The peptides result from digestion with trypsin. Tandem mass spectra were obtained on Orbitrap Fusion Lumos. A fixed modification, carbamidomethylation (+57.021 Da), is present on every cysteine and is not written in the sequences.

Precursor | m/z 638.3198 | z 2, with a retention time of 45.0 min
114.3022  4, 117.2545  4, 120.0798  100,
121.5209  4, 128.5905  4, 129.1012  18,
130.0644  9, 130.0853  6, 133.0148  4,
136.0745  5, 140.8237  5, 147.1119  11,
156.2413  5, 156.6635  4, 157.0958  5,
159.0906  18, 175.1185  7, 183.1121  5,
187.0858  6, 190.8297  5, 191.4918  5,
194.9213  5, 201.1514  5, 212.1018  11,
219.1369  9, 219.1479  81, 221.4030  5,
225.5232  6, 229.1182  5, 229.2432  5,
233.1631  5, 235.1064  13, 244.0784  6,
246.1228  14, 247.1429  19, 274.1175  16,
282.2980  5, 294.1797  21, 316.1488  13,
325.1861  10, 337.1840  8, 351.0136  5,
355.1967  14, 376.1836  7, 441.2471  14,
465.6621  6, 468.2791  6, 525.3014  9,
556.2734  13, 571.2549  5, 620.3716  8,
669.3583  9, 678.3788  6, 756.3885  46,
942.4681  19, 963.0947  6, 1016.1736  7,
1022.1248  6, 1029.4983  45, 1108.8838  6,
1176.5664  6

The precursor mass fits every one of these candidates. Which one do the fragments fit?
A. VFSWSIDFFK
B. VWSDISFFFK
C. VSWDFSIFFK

A
Ion types: b and y; matched: 10 for A, 4 for B and 4 for C.

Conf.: 0.99
Interpreted peaks: imm F at 120.0798, y1-18 at 129.1012, y1-17 at 130.0853, y1 at 147.1119, imm W at 159.0906, a2 at 219.1479, ID internal at 229.1182, FS internal at 235.1064, SW-28 internal at 246.1228, b2 at 247.1429, SW internal at 274.1175, y2 at 294.1797, SID internal at 316.1488, IDF internal at 376.1836, y3 at 441.2471, y4 at 556.2734, y5 at 669.3583, y6 at 756.3885, y7 at 942.4681, y8 at 1029.4983, y9 at 1176.5664